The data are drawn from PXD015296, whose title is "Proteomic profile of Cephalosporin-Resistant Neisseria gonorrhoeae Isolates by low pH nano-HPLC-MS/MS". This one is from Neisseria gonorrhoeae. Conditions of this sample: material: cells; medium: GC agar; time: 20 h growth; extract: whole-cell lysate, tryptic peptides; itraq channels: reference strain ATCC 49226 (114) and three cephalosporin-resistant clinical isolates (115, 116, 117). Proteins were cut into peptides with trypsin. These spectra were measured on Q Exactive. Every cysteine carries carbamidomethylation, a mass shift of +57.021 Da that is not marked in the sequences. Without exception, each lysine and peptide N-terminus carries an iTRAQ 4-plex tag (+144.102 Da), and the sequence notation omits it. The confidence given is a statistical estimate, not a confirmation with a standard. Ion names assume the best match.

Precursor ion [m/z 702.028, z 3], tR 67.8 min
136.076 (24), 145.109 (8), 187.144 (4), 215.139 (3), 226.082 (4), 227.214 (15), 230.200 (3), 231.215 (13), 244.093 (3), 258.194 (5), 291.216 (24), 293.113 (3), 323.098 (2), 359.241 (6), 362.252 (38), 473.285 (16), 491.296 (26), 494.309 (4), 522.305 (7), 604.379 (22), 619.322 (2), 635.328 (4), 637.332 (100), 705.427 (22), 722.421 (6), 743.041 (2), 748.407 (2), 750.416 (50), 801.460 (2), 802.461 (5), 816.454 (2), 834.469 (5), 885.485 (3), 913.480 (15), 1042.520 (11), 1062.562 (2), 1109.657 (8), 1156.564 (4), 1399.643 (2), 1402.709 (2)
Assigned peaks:
136.076,imm Y
145.109,intact tag
187.144,int. TL-CO
215.139,int. TL
226.082,int. EN-H2O
230.200,a1
244.093,int. EN
258.194,b1
291.216,y1
293.113,int. YE
359.241,b2
362.252,y2
473.285,y3-H2O
491.296,y3
494.309,a3
522.305,b3
604.379,y4
619.322,b4-H2O
637.332,b4
705.427,y5
722.421,a5
750.416,b5
816.454,y6-H2O
834.469,y6
885.485,a6
913.480,b6
1042.520,b7
1062.562,y8
1156.564,b8
1399.643,b10
What it could be:
#1 LTYDLYENNETLEAK | almost certain
Molecular formula: C88[13C]6H146N20[15N]2O32; Calculated monoisotopic mass: 2103.0616 Da; Precursor neutral mass: 2103.062 Da